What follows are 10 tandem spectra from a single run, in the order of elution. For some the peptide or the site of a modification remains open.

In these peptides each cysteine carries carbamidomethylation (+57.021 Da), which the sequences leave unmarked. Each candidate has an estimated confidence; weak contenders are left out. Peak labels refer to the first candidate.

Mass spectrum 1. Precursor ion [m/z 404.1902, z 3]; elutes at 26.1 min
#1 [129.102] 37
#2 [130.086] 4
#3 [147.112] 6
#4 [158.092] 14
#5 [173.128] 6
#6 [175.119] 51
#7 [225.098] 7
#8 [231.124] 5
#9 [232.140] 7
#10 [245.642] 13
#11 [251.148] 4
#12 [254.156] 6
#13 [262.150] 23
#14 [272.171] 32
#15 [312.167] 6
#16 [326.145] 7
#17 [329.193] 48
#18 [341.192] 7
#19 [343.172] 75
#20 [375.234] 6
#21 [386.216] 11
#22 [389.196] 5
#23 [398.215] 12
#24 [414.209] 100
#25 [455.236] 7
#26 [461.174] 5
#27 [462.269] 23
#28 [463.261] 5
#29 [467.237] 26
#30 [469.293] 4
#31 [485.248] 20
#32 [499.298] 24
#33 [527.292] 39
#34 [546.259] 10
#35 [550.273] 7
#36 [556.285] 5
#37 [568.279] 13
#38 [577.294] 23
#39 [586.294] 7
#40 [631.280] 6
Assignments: {"y1 +R": 175.119, "y2 +G": 232.140, "y3 +P": 329.193, "b3 +RAD": 343.172, "b4 +A": 414.209, "b5 +L": 527.292, "y1-17": 158.092, "y3-17": 312.167, "y4-98": 398.215, "y5-98": 485.248, "y6-98": 586.294, "b3-17": 326.145, "a4": 386.216, "a5": 499.298}
Plausible peptides:
* RADALTSS(ph)PGR (confidence 85%)
* RADALTS(ph)SPGR (confidence 10%)

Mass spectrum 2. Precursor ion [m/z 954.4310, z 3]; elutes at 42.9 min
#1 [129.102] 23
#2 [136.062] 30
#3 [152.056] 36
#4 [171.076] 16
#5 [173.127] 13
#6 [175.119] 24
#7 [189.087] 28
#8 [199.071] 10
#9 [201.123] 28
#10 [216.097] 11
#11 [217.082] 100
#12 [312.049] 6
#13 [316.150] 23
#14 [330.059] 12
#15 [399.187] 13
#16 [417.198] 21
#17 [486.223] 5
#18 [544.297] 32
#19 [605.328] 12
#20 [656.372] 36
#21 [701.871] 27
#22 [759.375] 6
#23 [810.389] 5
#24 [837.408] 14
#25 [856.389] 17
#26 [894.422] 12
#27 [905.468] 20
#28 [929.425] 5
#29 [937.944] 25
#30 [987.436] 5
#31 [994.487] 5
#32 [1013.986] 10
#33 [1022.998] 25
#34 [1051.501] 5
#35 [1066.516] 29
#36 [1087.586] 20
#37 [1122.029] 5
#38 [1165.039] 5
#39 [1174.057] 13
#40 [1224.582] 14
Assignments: {"y1 +R": 175.119, "y6": 656.372, "y10": 1087.586, "y10(2+)": 544.297, "y13(2+) +SLD": 701.871, "y14(2+) +D": 759.375, "b2 +SE": 217.082, "b3 +V": 316.150, "b4 +T": 417.198, "y16-98(2+)": 837.408, "y17-98(2+)": 894.422, "y18-98(2+)": 937.944, "y19-98(2+)": 994.487, "y20-98(2+)": 1022.998, "y21-98(2+)": 1066.516, "y23-98(2+)": 1174.057, "y24-98(2+)": 1224.582, "b2-18": 199.071, "b4-18": 399.187, "b5-18": 486.223, "a2": 189.087, "VT-28 internal": 173.127, "VT internal": 201.123, "SQ internal": 216.097}
Plausible peptides:
* SEVTSQSGLSNSS(ph)DSLDSSTRPPSVTR (confidence 50%)
* SEVTSQSGLSNS(ph)SDSLDSSTRPPSVTR (confidence 45%)

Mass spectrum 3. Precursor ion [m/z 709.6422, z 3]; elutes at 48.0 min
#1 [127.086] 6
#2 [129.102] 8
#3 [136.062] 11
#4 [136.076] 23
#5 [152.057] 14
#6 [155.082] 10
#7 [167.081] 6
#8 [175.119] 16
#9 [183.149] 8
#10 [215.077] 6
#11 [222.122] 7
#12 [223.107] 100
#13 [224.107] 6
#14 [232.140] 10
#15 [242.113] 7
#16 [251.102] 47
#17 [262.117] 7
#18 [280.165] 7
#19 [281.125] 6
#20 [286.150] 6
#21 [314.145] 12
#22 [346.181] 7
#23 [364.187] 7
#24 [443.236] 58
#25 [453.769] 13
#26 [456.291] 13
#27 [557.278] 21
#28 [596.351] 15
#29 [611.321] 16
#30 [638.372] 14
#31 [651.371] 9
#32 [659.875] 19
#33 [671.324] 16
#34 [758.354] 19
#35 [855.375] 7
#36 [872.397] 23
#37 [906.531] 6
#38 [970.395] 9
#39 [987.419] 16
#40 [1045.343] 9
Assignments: {"y1 +R": 175.119, "y2 +G": 232.140, "y3 +N": 346.181, "y4 +P": 443.236, "y4(2+)": 222.122, "y5 +N": 557.278, "y6 +N": 671.324, "y7 +S": 758.354, "y8 +N": 872.397, "y9 +D": 987.419, "b2 +SY": 251.102, "b3 +L": 364.187, "y8-17": 855.375, "y9-17": 970.395, "a2": 223.107, "GP-28 internal": 127.086, "GP internal": 155.082, "PGS internal": 242.113, "imm Y": 136.076}
Plausible peptides:
* SYLGPGSTS(ph)PLDNSNNPNGR (confidence 75%)
* SYLGPGS(ph)TSPLDNSNNPNGR (confidence 15%)
* SYLGPGST(ph)SPLDNSNNPNGR (confidence 10%)

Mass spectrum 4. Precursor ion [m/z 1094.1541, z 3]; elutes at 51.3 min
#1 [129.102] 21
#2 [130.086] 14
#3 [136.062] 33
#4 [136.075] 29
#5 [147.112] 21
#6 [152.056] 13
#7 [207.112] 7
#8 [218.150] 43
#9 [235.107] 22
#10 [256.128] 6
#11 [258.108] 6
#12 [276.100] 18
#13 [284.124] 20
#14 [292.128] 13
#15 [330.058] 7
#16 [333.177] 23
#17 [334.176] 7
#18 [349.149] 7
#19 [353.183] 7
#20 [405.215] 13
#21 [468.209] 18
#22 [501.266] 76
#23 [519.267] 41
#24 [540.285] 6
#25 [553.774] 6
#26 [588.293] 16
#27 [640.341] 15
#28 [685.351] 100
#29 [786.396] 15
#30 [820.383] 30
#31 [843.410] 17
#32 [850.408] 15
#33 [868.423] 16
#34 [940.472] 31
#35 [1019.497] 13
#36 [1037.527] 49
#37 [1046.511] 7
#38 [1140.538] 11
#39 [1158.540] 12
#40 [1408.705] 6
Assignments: {"y1 +K": 147.112, "y2 +A": 218.150, "y3 +D": 333.177, "y5 +PA": 501.266, "y6 +S": 588.293, "y7 +P": 685.351, "y8 +T": 786.396, "y9 +G": 843.410, "y10 +P": 940.472, "y11 +P": 1037.527, "y11(2+)": 519.267, "b2 +AY": 235.107, "b4 +LG": 405.215, "b8": 868.423, "y1-18": 129.102, "y1-17": 130.086, "y7-18(2+)": 334.176, "y12-98(2+)": 553.774, "b8-18": 850.408, "a2": 207.112, "PGT internal": 256.128, "ADA internal": 258.108, "PAD internal": 284.124, "YQ internal": 292.128, "GYQ internal": 349.149, "PPGT internal": 353.183, "PSPAD internal": 468.209, "imm Y": 136.075}
Plausible peptides:
* AYLGYQATPSGSSGSLSTSSSSS(ph)PPGTPSPADAK (confidence 55%)
* AYLGYQATPSGSSGSLSTSSS(ph)SSPPGTPSPADAK (confidence 10%)
* AYLGYQATPSGSSGSLSTSS(ph)SSSPPGTPSPADAK (confidence 5%)

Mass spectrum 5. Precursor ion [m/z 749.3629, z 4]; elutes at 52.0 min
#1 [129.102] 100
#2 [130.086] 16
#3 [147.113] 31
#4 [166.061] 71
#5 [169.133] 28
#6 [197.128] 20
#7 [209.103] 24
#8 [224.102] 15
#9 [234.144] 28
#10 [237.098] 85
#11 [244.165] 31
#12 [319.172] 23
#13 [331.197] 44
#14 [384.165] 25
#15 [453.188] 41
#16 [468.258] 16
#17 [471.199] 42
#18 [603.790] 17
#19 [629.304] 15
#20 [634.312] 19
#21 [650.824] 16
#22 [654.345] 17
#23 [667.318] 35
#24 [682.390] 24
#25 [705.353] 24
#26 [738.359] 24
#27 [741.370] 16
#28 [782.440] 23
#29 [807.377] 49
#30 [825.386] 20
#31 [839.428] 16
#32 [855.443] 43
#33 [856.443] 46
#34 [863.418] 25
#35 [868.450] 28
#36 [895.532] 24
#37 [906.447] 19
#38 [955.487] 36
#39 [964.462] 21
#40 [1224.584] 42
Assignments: {"y1 +K": 147.113, "y2 +S": 234.144, "b7": 782.440, "b8 +L": 895.532, "y1-18": 129.102, "y1-17": 130.086}
Plausible peptides:
* IKPVTENLVLPSHTGFCQSS(ph)GDEALSK (confidence 25%)
* IKPVTENLVLPSHTGFCQS(ph)SGDEALSK (confidence 25%)
* IKPVTENLVLPS(ph)HTGFCQSSGDEALSK (confidence 5%)

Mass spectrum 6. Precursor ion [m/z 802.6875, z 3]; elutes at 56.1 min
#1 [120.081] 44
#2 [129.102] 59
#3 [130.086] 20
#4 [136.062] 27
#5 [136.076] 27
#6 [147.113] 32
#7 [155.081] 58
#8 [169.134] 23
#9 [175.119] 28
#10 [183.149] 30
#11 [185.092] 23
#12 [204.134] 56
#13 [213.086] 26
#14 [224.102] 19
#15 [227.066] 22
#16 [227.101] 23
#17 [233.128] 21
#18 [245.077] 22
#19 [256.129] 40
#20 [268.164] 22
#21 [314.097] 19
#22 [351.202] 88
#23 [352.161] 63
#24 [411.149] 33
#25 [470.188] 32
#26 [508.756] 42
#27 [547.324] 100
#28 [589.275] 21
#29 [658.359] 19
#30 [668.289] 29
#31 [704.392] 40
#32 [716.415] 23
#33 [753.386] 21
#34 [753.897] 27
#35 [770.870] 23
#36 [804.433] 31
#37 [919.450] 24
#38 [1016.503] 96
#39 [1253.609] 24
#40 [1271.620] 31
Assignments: {"y1 +K": 147.113, "y2 +G": 204.134, "y3 +F": 351.202, "y5 +PV": 547.324, "y8 +DEQ": 919.450, "y9 +P": 1016.503, "y9(2+)": 508.756, "y12 +PGT": 1271.620, "b2 +ED": 245.077, "y1-18": 129.102, "y1-17": 130.086, "y6-17": 658.359, "y12-18": 1253.609, "b2-18": 227.066, "b3-18": 314.097, "b4-18": 411.149, "b7-98": 668.289, "PG internal": 155.081, "SP internal": 185.092, "PD internal": 213.086, "PGT internal": 256.129, "PLG internal": 268.164, "PDEQ internal": 470.188, "imm F": 120.081}
Plausible peptides:
* EDSPLGS(ph)PGSQPGTPDEQPVFGK (confidence 45%)
* EDS(ph)PLGSPGSQPGTPDEQPVFGK (confidence 30%)
* EDSPLGSPGS(ph)QPGTPDEQPVFGK (confidence 10%)

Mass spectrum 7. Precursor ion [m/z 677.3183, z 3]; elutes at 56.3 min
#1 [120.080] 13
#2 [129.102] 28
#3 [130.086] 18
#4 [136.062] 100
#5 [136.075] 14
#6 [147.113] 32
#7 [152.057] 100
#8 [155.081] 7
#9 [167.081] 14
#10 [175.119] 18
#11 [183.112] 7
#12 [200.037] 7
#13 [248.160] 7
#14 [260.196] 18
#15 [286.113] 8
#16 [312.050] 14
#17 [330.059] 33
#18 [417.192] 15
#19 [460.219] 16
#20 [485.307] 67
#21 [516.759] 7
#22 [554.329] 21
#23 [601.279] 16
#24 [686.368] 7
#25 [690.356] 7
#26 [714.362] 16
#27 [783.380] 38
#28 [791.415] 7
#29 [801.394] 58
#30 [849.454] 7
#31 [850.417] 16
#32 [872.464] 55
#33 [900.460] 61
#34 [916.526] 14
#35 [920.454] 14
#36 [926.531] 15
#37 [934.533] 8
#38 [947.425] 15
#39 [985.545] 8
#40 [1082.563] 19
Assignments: {"y1 +K": 147.113, "y2 +L": 260.196, "y5 +PGA": 485.307, "y8 +PTS(ph)": 850.417, "b3 +MER": 417.192, "b5 +PS": 601.279, "b6 +I": 714.362, "b7 +S": 801.394, "b8 +V": 900.460, "y1-18": 129.102, "y1-17": 130.086, "y6-98": 554.329, "y9-98(2+)": 460.219, "y10-98(2+)": 516.759, "b7-18": 783.380, "b10-98": 1082.563, "a6": 686.368, "a8": 872.464, "PG internal": 155.081}
Plausible peptides:
* MERPSISVIS(ph)PTS(ph)PGALK (confidence 95%)

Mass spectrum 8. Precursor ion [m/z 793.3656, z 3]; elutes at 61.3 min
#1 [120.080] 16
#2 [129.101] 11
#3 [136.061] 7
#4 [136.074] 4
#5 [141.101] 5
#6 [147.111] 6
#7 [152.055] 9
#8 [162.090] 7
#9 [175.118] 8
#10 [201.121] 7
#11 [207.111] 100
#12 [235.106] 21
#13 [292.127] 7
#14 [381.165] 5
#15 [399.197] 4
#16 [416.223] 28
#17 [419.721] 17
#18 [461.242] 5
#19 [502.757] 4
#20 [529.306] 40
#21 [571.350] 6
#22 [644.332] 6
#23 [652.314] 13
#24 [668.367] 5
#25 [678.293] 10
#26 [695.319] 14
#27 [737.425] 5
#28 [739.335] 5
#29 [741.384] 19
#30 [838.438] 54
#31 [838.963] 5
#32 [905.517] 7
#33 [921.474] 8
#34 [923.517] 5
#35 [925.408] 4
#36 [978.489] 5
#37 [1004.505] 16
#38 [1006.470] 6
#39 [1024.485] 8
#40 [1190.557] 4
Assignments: {"y1 +R": 175.118, "y4 +PGS": 416.223, "y5 +I": 529.306, "y6 +D": 644.332, "y7 +P": 741.384, "y8 +P": 838.438, "y8(2+)": 419.721, "b2 +SF": 235.106, "b3 +G": 292.127, "y4-17": 399.197, "y9-98": 921.474, "y9-98(2+)": 461.242, "a2": 207.111, "VT internal": 201.121, "GHW internal": 381.165, "imm F": 120.080}
Plausible peptides:
* SFGSGTELGHWVTT(ph)PPDIPGSR (confidence 80%)

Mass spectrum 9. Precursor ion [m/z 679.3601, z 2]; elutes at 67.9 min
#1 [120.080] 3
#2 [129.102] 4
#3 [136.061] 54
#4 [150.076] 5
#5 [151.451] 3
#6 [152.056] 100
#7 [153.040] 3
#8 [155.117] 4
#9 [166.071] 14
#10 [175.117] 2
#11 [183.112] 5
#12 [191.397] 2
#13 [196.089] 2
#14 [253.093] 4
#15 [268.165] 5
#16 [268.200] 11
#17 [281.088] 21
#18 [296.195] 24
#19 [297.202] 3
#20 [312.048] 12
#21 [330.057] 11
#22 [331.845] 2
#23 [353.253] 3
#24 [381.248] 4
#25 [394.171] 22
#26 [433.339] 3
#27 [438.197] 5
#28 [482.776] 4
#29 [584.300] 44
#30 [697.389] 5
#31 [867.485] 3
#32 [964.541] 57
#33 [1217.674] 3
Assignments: {"y6": 584.300, "y7 +L": 697.389, "y9 +GL": 867.485, "y10 +P": 964.541, "y10(2+)": 482.776, "b2 +S(ph)L": 281.088, "b3 +L": 394.171, "y1-18": 129.102, "b2-98": 183.112, "b3-98": 296.195, "a2": 253.093, "LPG internal": 268.165, "LLPG internal": 381.248, "PGPAD internal": 438.197}
Plausible peptides:
* S(ph)LLPGLLPGPADK (confidence 90%)

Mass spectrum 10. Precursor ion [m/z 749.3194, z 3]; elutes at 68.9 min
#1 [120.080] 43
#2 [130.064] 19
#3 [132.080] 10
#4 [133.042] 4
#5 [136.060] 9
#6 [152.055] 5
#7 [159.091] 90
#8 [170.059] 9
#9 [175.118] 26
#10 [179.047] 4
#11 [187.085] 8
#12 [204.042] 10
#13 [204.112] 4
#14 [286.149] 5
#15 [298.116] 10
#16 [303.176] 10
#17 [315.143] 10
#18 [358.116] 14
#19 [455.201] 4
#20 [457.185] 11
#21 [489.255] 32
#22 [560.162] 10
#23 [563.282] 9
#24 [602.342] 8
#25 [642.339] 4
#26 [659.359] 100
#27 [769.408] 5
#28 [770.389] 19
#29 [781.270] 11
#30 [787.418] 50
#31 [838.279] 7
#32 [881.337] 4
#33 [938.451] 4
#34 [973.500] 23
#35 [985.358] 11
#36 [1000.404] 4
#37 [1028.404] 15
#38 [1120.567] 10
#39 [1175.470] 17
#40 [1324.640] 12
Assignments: {"y1 +R": 175.118, "y2 +Q": 303.176, "y3 +W": 489.255, "y4 +L": 602.342, "y5 +G": 659.359, "y6 +Q": 787.418, "y7 +W": 973.500, "y8 +F": 1120.567, "y10 +GF": 1324.640, "y2-17": 286.149, "y5-17": 642.339, "y6-17": 770.389, "b9-98": 881.337, "b10-98": 1028.404, "b11-98": 1175.470, "WQ internal": 315.143, "imm F": 120.080, "imm W": 159.091}
Plausible peptides:
* ASDS(ph)NTHEGFFWQGLWQR (confidence 45%)
* AS(ph)DSNTHEGFFWQGLWQR (confidence 35%)
* ASDSNT(ph)HEGFFWQGLWQR (confidence 20%)

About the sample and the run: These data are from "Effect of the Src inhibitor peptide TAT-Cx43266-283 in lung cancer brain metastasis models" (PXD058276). Organism of origin: Mus musculus. Experimental condition: extract: phosphopeptides (titanium dioxide enrichment). Digestion was done with trypsin. Note that the instrument was Q Exactive.